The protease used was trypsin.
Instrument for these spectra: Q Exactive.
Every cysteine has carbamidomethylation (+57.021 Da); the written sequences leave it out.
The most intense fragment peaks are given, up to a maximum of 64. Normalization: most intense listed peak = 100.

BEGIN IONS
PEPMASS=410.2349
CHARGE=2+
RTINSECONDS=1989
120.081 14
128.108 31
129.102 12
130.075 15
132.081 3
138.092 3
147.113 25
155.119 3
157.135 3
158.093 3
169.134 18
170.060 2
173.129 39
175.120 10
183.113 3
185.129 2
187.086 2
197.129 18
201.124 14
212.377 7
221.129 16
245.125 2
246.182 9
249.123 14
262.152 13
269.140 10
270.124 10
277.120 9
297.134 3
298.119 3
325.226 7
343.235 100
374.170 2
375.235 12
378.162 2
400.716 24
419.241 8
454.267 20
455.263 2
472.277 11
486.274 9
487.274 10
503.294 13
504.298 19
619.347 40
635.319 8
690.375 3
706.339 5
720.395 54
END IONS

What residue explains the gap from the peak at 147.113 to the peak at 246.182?
The distance between the peaks is 99.069, which fits the residue mass of valine (V), 99.068.

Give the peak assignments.
120.08 → imm F
129.10 → y1-18
147.11 → y1
169.13 → int(PV-28)
173.13 → a2
183.11 → b2-18
197.13 → int(PV)
201.12 → b2
221.13 → int(TF-28)
246.18 → y2
249.12 → int(TF)
277.12 → int(FE)
325.23 → y3-18
343.24 → y3
374.17 → int(FEP)
454.27 → y4-18
472.28 → y4
619.35 → y5
720.40 → y6

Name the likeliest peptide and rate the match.
VTFEPVK, very high, 99%

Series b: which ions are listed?
b2.

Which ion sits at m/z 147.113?
m/z: 147.113 | Ion: y1 | Description: the last residue (K), charge 1+

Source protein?
Dihydrolipoyl dehydrogenase (lpdA-2, Q57AY0), residues 250 to 256.